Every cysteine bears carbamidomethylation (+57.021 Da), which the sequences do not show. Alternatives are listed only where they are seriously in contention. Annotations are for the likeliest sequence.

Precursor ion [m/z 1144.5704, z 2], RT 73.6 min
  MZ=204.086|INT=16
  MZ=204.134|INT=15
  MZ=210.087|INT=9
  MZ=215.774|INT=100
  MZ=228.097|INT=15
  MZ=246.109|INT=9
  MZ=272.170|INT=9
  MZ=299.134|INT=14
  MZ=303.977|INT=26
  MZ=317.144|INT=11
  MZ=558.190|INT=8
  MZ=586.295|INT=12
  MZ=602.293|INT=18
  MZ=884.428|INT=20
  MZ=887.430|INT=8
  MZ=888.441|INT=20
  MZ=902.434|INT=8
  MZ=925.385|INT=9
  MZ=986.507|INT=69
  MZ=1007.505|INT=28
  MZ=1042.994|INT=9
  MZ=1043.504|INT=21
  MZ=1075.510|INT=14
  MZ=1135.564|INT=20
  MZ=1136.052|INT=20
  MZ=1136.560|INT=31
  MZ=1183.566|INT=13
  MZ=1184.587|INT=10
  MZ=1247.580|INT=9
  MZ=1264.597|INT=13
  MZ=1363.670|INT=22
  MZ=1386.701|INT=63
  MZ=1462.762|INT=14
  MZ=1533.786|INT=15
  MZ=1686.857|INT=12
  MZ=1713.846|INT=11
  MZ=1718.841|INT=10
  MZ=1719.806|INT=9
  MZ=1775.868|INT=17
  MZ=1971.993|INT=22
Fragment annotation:
| m/z | ion |
|---|---|
| 204.13 | y2+ |
| 228.10 | b3-H2O+ |
| 246.11 | b3+ |
| 299.13 | b4-H2O+ |
| 317.14 | b4+ |
| 602.29 | y5+ |
| 884.43 | b11-H2O+ |
| 887.43 | y7+ |
| 888.44 | y17++ |
| 902.43 | b11+ |
| 986.51 | y19++ |
| 1042.99 | b21++ |
| 1043.50 | b21++ M+1 |
| 1075.51 | y9+ |
| 1135.56 | p-H2O++ |
| 1136.05 | p-NH3++ |
| 1136.56 | p-NH3++ M+1 |
| 1386.70 | y12+ |
| 1533.79 | y13+ |
| 1686.86 | b18+ |
| 1718.84 | y16+ |
| 1775.87 | y17+ |
| 1971.99 | y19+ |
ID: GSTAPVGGGAFPTISTREPWDGK
Estimated probability: 0.90
Theoretical neutral mass: 2287.1233 Da | Precursor error: +1.3 ppm | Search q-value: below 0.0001 | Observed mass: 2287.126 Da | Order not shown by the fragments: G1-T3, P5-V6, G8-A10, P12-I14, S15-T16, R17-E18, P19-D21, G22-K23

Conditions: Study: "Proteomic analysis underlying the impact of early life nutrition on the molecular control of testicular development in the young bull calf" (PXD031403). The sample comes from Bos taurus. Recorded for this sample: material: testes parenchyma. The peptides result from digestion with trypsin. Acquisition details: instrument Q Exactive, fragmentation HCD.